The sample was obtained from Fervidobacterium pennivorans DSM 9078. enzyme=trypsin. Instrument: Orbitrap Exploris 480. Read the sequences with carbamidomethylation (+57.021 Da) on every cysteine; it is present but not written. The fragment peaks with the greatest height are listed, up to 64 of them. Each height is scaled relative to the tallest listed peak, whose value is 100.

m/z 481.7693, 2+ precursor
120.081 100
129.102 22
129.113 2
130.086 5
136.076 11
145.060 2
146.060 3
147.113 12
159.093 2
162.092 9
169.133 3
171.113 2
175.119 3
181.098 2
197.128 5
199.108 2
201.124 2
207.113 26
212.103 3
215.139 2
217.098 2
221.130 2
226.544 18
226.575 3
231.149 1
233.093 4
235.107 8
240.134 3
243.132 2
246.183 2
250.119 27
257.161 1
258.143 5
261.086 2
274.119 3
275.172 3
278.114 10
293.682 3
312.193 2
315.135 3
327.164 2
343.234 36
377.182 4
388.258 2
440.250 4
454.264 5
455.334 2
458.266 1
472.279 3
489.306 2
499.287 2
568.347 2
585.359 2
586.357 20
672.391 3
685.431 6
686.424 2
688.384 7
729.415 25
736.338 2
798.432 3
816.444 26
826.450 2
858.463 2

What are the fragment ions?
{"y1": 147.113, "y2": 275.172, "y3": 388.258, "y4": 489.306, "y5": 586.357, "y5 2+": 293.682, "y6": 685.431, "b2": 278.114, "b3": 377.182, "y1-H2O": 129.102, "y1-NH3": 130.086, "y2-H2O": 257.161, "y2-NH3": 258.143, "y4-NH3": 472.279, "y5-H2O": 568.347, "b2-NH3": 261.086, "a2": 250.119, "internal PTL": 312.193, "internal PTLQ": 440.250, "imm Y": 136.076}

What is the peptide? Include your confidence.
NYVPTLQK
Match confidence: 99%

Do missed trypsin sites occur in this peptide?
No missed cleavages.